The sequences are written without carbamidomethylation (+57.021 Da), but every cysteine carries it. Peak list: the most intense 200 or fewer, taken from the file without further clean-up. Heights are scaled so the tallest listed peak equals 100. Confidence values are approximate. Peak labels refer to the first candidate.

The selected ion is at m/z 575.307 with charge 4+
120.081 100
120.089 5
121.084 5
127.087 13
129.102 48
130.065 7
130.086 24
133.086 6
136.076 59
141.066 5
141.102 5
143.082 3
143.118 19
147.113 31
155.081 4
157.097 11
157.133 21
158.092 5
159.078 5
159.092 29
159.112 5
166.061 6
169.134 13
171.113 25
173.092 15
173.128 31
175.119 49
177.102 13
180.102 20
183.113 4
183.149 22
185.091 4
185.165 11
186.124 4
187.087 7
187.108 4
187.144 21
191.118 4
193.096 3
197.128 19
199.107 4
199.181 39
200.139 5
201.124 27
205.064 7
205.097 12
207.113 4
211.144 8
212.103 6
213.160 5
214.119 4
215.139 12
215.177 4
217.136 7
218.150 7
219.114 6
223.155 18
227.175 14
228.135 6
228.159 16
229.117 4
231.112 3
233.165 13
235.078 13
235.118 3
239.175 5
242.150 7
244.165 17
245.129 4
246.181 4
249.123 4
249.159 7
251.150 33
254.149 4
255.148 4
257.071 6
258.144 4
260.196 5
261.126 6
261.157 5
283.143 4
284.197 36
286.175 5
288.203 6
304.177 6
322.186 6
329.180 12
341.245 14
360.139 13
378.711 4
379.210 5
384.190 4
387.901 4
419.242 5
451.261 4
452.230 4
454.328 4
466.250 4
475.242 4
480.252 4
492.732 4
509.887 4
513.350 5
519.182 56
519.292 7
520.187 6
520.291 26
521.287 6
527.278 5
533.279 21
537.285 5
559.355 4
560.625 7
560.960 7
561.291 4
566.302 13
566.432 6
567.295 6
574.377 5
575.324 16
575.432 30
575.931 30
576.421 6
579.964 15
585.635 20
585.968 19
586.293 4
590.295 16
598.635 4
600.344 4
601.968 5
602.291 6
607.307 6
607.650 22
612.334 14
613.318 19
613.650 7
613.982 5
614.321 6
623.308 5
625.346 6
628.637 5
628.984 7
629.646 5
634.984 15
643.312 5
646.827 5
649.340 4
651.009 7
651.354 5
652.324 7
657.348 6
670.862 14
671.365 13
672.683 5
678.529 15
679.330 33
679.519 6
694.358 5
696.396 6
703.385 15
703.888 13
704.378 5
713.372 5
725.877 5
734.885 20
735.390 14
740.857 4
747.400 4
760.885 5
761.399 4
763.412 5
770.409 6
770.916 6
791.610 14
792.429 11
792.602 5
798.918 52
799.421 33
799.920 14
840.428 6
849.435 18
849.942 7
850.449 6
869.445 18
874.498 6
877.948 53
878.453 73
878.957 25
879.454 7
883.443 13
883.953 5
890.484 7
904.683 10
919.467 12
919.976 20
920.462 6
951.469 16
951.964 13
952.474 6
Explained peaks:
y1	175.119
y2	288.203
y3	419.242
y4	520.291
y5	657.348
y5^2+	329.180
y6^2+	378.711
y11^2+	670.862
y12^2+	734.885
y13^2+	770.409
y14^2+	798.918
y15^2+	849.435
y16^2+	877.948
y16^3+	585.635
y17^2+	951.469
b2	171.113
b3	284.197
y1-17	158.092
y12-18^2+	725.877
y13-18^2+	761.399
y15-18^2+	840.428
y16-17^2+	869.445
y17-64^2+	919.467
a2	143.118
y16^3+ 13C	585.968
y11^2+ 13C	671.365
y12^2+ 13C	735.390
y13^2+ 13C	770.916
y14^2+ 13C	799.421
y14^2+ 13C2	799.920
y15^2+ 13C	849.942
y15^2+ 13C2	850.449
y16^2+ 13C	878.453
y16^2+ 13C2	878.957
y16^2+ 13C3	879.454
y17-64^2+ 13C	919.976
y17^2+ 13C	951.964
y17^2+ 13C2	952.474
Candidate: LGLLM(+15.99)GTGAQGLREEVHTMLR [confident, 99%]
Mods: oxidation on M5 | Molecular formula: C97H168N30O30S2 | Theoretical neutral mass: 2297.1984 Da | Matched intensity: 29% | Taxon: Homo sapiens | Residues whose order the peaks leave open: L1-G2, G11-E15

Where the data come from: The origin of the sample is Homo sapiens. Digested with trypsin. MS2 fragmentation method: HCD.